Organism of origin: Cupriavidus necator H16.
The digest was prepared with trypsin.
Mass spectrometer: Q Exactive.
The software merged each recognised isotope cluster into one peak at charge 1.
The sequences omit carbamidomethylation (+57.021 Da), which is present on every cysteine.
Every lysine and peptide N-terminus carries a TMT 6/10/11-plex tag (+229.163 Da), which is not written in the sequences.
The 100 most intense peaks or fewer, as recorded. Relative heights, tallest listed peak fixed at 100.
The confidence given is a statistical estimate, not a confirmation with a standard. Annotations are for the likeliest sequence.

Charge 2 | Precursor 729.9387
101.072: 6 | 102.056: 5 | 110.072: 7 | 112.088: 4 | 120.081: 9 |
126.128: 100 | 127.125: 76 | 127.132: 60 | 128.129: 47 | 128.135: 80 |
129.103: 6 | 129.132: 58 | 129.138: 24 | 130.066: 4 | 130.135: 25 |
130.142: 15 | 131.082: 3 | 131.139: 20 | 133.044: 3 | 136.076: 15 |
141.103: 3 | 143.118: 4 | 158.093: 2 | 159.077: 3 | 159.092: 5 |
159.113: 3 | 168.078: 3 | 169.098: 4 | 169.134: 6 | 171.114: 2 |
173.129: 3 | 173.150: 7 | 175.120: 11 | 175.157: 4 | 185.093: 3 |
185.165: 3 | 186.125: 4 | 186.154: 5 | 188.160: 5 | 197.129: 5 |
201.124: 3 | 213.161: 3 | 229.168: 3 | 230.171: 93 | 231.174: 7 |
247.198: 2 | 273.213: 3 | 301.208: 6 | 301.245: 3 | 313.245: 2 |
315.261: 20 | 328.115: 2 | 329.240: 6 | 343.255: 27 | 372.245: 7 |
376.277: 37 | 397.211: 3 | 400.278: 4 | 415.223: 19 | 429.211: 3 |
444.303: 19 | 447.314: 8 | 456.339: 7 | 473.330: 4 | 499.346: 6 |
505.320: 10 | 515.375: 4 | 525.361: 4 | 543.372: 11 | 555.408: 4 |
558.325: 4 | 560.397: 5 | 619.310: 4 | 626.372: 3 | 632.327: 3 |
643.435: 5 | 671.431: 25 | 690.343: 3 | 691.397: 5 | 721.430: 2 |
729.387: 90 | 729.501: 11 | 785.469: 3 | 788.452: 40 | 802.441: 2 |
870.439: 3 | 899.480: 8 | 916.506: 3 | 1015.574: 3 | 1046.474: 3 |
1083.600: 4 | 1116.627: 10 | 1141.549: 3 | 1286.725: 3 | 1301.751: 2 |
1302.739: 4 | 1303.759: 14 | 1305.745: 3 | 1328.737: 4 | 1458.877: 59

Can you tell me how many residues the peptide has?
Peptide length = 8 residues.

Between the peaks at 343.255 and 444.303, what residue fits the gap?
Observed 101.048, residue mass 101.048, matched to threonine (T).

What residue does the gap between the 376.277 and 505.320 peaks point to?
Difference 129.043, in line with glutamate (E) (residue mass 129.043).

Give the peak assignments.
y1 +K 376.277, y2 +E 505.320, y3 +W 691.397, y4 +P 788.452, y5 +Q 916.506, y6 +V 1015.574, y7 +T 1116.627, b1 +I 343.255, b2 +T 444.303, b3 +V 543.372, b4 +Q 671.431, b7 +PWE 1083.600, y5-NH3 899.480, b3-H2O 525.361, a1 315.261, a3 515.375, a4 643.435, p-NH3(2+) 721.430, p 1458.877, Imm-Q 101.072, Imm-E 102.056, Imm-W 159.092, whole tag 230.171, reporter 126.128, reporter 127.125, reporter 127.132, reporter 128.129, reporter 128.135, reporter 129.132, reporter 129.138, reporter 130.135, reporter 130.142, reporter 131.139, whole tag iso1 231.174

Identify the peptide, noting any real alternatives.
1. ITVQPWEK: 99%

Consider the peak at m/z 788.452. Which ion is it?
Ion y4 is the peak at m/z 788.452: the last 4 residues (PWEK), charge 1+.

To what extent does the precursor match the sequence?
The m/z calculates to 729.9397, so the error is -1.3 ppm.

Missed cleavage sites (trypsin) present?
No missed cleavages.